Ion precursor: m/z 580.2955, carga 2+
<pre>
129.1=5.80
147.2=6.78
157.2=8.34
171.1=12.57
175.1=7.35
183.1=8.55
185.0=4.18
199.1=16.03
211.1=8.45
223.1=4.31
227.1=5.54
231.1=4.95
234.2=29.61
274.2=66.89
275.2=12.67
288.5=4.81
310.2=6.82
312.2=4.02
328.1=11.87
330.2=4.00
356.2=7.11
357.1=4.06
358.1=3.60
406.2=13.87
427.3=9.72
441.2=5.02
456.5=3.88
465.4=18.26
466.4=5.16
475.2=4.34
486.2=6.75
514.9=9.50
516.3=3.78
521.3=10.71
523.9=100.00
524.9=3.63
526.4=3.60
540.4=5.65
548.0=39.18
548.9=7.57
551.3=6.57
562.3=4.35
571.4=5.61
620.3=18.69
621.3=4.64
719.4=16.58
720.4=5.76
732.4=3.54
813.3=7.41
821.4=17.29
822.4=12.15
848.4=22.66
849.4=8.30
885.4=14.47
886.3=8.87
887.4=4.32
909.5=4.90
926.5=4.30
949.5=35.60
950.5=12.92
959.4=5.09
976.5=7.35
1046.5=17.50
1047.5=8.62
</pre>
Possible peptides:
1. IPTEVVDGDSK (confident, 99%)
Share of listed intensity explained: 48%
Bonds covered: 9 of 10
Taxon: Mus musculus
Measured neutral mass: 1158.576 Da
Order taken from the database: G8-D9
Ion assignments: 147.2 (y1), 234.2 (y2), 406.2 (y4), 521.3 (y5), 620.3 (y6), 719.4 (y7), 848.4 (y8), 949.5 (y9), 1046.5 (y10), 523.9 (y10++), 211.1 (b2), 312.2 (b3), 441.2 (b4), 540.4 (b5), 926.5 (b9), 129.1 (y1-H2O), 514.9 (y10-H2O++), 183.1 (a2), 571.4 (precursor-H2O++), 720.4 (y7 isotope), 849.4 (y8 isotope), 950.5 (y9 isotope), 1047.5 (y10 isotope)

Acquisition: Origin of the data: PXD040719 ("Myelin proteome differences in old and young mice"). Sample from Mus musculus. Sample conditions: strain: C57BL/6J; material: sciatic nerve myelin fraction (pooled nerves); extract: myelin isolated by sucrose gradient ultracentrifugation. Enzymatic digestion was performed using trypsin. Instrument: Orbitrap Fusion Lumos; fragmentation: HCD. Low-resolution MS/MS; allow 0.5 m/z on fragment masses.